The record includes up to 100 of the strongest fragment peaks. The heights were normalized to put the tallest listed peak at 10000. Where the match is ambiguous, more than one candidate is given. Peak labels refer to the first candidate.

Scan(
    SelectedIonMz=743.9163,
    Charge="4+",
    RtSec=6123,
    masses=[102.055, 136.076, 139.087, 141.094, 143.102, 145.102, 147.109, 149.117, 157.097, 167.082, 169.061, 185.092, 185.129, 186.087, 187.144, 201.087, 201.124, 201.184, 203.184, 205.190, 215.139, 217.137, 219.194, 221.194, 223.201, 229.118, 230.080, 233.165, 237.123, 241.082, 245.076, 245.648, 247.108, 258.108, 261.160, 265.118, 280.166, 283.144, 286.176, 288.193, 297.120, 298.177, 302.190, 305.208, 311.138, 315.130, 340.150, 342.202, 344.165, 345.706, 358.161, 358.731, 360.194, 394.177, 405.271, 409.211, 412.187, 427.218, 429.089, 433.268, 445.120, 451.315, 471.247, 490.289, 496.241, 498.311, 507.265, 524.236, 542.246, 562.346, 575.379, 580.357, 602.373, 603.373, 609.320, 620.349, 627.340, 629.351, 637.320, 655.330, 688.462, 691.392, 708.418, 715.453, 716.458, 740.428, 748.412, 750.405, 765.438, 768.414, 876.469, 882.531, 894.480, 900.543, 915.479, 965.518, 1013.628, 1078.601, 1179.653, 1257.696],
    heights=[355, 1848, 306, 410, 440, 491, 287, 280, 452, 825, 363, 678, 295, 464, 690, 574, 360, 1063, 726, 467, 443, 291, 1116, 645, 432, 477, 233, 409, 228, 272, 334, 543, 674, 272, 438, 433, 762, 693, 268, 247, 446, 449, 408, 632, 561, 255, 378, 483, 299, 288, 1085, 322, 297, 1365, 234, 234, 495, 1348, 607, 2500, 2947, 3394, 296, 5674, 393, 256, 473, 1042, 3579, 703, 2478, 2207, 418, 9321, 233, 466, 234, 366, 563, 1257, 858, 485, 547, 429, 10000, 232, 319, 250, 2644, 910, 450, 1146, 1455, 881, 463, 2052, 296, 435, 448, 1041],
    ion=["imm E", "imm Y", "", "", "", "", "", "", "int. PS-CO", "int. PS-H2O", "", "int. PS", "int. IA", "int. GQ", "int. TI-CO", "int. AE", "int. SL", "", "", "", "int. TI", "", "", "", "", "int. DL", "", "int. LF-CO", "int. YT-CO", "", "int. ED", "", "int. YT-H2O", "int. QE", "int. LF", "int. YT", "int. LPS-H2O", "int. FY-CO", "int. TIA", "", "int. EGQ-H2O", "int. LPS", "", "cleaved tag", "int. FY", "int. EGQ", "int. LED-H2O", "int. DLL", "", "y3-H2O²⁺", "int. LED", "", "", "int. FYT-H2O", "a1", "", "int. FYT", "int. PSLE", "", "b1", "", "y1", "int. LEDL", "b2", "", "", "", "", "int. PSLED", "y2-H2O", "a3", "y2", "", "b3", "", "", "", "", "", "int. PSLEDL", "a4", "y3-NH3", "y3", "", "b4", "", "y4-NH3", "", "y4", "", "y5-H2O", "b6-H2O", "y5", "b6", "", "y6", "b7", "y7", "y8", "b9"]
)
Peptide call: (itraq8)-QGLLPSLEDLLFYTIAEGQEK(itraq8) [99%]
Chemical formula: C122[13C]14H218N30[15N]2O41
Monoisotopic mass: 2971.6368 Da
Precursor mass error: -0.2 ppm
Cleavages seen: 15 of 20
Protein match: Glutaminase kidney isoform, mitochondrial (Gls, P13264)
Precursor neutral mass: 2971.636 Da
Residues the ladder does not order: P5-S6, E8-D9, L10-Y13

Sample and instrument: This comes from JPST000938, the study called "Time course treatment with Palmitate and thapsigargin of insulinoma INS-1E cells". Organism(s): Rattus rattus. Sample details: material: INS-1E insulinoma cells; strain: INS-1E. Proteins were proteolysed with trypsin. Recorded with HCD fragmentation (instrument: LTQ Orbitrap Velos).